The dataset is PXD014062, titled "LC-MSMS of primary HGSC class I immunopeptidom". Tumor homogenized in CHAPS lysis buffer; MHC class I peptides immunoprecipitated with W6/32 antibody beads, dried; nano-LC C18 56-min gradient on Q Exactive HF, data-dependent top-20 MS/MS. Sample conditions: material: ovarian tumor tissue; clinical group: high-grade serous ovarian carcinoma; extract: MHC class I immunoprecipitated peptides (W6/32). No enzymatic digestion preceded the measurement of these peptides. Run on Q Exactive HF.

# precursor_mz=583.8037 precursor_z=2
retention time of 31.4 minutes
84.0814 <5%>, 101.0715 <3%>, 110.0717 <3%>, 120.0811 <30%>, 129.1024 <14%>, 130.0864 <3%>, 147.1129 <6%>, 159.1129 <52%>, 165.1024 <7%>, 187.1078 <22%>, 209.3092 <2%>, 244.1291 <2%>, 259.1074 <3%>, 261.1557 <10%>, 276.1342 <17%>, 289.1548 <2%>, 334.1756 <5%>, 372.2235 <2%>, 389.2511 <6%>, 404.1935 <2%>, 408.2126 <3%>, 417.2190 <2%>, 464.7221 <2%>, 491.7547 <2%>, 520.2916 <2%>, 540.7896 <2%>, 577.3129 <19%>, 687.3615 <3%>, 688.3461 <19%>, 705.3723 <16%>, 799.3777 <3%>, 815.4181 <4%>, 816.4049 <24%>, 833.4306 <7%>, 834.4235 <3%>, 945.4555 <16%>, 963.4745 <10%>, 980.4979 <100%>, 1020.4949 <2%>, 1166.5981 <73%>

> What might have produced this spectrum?
1. SVFQQGMKNK | 99%

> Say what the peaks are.
147.1129 → y1 +K
261.1557 → y2 +N
389.2511 → y3 +K
520.2916 → y4 +M
577.3129 → y5 +G
705.3723 → y6 +Q
833.4306 → y7 +Q
417.2190 → y7++
980.4979 → y8 +F
187.1078 → b2 +SV
334.1756 → b3 +F
1020.4949 → b9
129.1024 → y1-H2O
130.0864 → y1-NH3
244.1291 → y2-NH3
372.2235 → y3-NH3
688.3461 → y6-NH3
816.4049 → y7-NH3
963.4745 → y8-NH3
159.1129 → a2
1166.5981 → parent
276.1342 → internal FQ
404.1935 → internal FQQ
84.0814 → immonium K-NH3
101.0715 → immonium Q
120.0811 → immonium F